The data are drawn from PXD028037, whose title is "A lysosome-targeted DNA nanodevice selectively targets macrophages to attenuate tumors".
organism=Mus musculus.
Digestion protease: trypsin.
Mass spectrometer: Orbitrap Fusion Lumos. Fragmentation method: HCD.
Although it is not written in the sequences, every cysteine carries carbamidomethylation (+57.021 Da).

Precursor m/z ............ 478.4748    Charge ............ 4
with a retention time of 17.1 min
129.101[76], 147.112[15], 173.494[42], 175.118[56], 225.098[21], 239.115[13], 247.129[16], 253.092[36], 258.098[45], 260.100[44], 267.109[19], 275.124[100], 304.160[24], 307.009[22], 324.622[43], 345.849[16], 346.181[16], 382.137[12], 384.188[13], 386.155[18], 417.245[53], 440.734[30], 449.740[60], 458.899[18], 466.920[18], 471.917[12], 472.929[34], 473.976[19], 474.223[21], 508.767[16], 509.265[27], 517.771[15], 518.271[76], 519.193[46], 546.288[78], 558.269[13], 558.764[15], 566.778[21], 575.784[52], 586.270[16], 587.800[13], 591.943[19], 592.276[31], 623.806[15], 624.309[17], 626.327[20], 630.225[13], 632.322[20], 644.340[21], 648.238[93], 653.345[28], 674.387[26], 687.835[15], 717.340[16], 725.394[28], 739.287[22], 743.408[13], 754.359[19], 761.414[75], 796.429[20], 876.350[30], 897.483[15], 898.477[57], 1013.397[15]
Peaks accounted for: 175.118 is y1; 225.098 is int(HS); 239.115 is int(HE-CO); 247.129 is a2; 253.092 is int(DH); 260.100 is b4++; 267.109 is int(HE); 275.124 is b2; 304.160 is y2; 324.622 is b5++; 345.849 is y8+++; 346.181 is y8+++ iso1; 382.137 is int(HED); 384.188 is y9+++; 386.155 is b3-H2O; 417.245 is y3; 440.734 is y7-H2O++; 449.740 is y7++; 473.976 is p-H2O++++; 474.223 is p-NH3++++; 509.265 is y8-H2O++; 518.271 is y8++; 519.193 is b4; 546.288 is y4; 566.778 is y9-H2O++; 575.784 is y9++; 591.943 is y14+++; 592.276 is y14+++ iso1; 623.806 is y10-NH3++; 624.309 is y10-NH3++ iso1; 630.225 is b5-H2O; 632.322 is y10++; 648.238 is b5; 674.387 is y5; 687.835 is y11-H2O++; 743.408 is y6-H2O; 754.359 is y12++; 761.414 is y6; 876.350 is b7; 898.477 is y7; 1013.397 is b8
Call: HHEDEIDHHSKEIER
Reliability: near certain
Mods: none
Formula: C79H119N27O29
Monoisotopic mass: 1909.8667 Da
Mass error: +1.8 ppm
Bonds covered: 14 of 14
Stretches of unproven order: none